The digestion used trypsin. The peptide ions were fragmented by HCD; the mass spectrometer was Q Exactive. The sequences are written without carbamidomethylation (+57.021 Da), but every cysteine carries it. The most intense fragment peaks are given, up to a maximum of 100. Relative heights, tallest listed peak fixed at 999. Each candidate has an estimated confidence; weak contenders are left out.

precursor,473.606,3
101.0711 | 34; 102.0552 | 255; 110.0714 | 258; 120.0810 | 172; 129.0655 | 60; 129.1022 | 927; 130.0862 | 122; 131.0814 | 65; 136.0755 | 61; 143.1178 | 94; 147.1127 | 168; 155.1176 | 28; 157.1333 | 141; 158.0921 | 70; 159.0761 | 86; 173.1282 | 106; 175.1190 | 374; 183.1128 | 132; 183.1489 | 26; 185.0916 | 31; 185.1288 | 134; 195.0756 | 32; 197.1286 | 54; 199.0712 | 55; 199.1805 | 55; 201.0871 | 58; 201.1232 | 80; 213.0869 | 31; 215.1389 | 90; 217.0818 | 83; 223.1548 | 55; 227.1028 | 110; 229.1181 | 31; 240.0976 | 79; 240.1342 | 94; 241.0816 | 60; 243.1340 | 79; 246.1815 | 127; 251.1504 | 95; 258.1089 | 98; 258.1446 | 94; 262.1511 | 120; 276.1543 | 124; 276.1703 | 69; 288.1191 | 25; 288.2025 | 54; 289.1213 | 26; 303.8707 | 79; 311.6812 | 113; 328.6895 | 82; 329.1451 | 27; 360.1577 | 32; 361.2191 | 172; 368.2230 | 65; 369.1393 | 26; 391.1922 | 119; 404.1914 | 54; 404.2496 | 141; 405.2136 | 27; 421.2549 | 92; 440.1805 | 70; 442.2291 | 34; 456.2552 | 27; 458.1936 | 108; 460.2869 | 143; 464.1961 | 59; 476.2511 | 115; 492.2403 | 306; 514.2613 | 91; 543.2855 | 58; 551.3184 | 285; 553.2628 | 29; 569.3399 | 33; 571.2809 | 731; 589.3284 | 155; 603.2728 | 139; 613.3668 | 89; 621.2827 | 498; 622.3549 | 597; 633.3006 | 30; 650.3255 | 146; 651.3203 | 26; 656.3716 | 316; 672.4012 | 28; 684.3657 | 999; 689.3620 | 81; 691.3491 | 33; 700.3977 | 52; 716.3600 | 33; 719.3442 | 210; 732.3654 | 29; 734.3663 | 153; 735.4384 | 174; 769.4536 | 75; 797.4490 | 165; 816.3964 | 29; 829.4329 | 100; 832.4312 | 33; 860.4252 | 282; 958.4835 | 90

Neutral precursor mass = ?
1417.796 Da, the result of (m/z minus 1.00728) times 3.

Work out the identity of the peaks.
147.1127  y1 +K
276.1543  y2 +E
404.2496  y3 +K
551.3184  y4 +F
622.3549  y5 +A
311.6812  y5++
735.4384  y6 +L
368.2230  y6++
514.2613  b4
571.2809  b5 +G
684.3657  b6 +L
797.4490  b7 +L
129.1022  y1-H2O
130.0862  y1-NH3
258.1446  y2-H2O
543.2855  a5
656.3716  a6
769.4536  a7
405.2136  internal-FKE
456.2552  internal-RLEG
476.2511  internal-AFKE
102.0552  E immonium
120.0810  F immonium

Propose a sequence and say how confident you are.
DRLEGLLAFKEK (98%)